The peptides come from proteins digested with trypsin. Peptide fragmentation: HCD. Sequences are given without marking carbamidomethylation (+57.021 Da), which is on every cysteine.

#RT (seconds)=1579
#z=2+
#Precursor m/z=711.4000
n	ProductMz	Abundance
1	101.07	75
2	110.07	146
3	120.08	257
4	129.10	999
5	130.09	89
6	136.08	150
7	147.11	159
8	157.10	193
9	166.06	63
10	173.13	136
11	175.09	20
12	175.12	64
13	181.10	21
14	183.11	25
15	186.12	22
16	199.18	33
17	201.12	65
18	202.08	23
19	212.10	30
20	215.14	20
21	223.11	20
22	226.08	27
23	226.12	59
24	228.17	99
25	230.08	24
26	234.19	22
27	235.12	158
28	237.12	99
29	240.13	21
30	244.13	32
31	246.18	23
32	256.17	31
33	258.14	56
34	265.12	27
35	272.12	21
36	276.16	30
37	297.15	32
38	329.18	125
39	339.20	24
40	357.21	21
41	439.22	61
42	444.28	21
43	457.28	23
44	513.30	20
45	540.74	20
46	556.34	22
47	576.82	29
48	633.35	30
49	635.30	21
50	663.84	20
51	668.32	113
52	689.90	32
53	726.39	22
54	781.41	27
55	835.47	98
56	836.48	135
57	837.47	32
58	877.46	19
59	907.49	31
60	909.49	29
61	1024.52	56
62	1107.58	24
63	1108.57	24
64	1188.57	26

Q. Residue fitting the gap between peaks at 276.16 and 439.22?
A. Subtraction gives 163.06, which matches the residue mass of tyrosine (Y) (163.06).

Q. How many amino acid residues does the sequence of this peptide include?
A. A total of 11 residues.

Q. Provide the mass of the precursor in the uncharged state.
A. 1420.785 Da, where the mass equals 2 times (m/z − 1.00728).

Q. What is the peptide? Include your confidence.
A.
1. (carb)-LLKDKITQYEK	fairly confident, 90%

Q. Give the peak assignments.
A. {"129.10": "a1", "157.10": "b1", "147.11": "y1", "136.08": "immonium Y", "668.32": "y5", "130.09": "y1-NH3", "101.07": "immonium Q", "439.22": "y3", "258.14": "y2-H2O", "1024.52": "y8", "244.13": "int(KD)", "276.16": "y2", "633.35": "y10^2", "909.49": "y7", "576.82": "y9^2", "781.41": "y6", "357.21": "int(LKD)", "215.14": "int(IT)", "513.30": "b4"}

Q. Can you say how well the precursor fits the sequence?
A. Using the theoretical m/z of 711.4036, one obtains an error of -5.0 ppm.

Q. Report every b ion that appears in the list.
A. b1 and b4.

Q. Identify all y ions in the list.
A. y1, y2, y3, y5, y6, y7, y8, y9 and y10.

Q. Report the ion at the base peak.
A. Ion: a1. m/z: 129.10. Corresponds to the first residue (L), charge 1+, minus CO.